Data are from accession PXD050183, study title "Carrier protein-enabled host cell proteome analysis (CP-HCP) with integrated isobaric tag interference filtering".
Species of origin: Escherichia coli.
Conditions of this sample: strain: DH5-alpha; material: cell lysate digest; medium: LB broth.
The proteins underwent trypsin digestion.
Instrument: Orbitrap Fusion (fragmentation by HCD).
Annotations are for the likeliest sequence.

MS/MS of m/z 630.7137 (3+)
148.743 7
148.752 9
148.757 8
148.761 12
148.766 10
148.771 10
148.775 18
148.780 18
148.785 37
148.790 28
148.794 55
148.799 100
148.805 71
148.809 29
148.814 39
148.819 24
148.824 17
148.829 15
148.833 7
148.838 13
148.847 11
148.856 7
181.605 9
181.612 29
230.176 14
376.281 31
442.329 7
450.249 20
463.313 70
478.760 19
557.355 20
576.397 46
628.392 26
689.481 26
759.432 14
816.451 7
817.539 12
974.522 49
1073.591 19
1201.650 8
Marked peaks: y1 376.28, b2 442.33, y2 463.31, b3 557.36, y3 576.40, b4 628.39, y4 689.48, b5 759.43, b6 816.45, y5 817.54, b8 974.52, b9 1073.59, b10 1201.65
Possible peptides: {"(tmt)-VLN(deam)AMGTGVQLLSK(tmt)": "99%"}
Chemical formula: C78[13C]8H150N18[15N]2O24S
Explained intensity: 35%
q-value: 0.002
Species: Escherichia coli
Residues the ladder does not order: V1-L2, T7-G8